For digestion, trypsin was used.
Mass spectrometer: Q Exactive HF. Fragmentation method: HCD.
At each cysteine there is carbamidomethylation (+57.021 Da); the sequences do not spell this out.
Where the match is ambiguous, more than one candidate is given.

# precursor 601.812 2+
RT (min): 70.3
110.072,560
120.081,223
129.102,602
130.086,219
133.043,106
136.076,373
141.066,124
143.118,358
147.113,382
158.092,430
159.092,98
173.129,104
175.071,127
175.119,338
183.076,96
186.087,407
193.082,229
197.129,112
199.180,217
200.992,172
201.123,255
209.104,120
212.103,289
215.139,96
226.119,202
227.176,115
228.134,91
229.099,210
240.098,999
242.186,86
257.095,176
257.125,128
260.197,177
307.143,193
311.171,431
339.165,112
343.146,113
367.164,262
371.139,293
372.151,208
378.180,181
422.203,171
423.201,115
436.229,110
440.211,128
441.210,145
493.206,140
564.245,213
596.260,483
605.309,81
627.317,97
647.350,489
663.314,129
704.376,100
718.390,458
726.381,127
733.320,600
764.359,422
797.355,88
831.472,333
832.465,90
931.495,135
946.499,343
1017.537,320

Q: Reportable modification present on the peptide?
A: No, there is none to report.

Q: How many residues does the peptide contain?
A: 11 amino acid residues.

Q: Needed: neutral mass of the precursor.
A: M = (m/z − 1.00728) × 2 = 1201.609 Da.

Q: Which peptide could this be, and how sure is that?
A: NAADIAPVFER (firm)

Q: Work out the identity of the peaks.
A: [(175.12, "y1 +R"), (647.35, "y5"), (718.39, "y6 +A"), (831.47, "y7 +I"), (946.50, "y8 +D"), (1017.54, "y9 +A"), (186.09, "b2 +NA"), (257.13, "b3 +A"), (372.15, "b4 +D"), (240.10, "b3-NH3"), (158.09, "a2"), (120.08, "Imm-F")]

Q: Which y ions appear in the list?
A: y1, y5, y6, y7, y8 and y9.

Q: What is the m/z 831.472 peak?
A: m/z 831.472 is assigned as y7, that is, the last 7 residues (IAPVFER), charge 1+.

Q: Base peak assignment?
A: m/z 240.098: b3-NH3, the first 3 residues (NAA), charge 1+ after loss of ammonia.

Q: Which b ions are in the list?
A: b2, b3 and b4.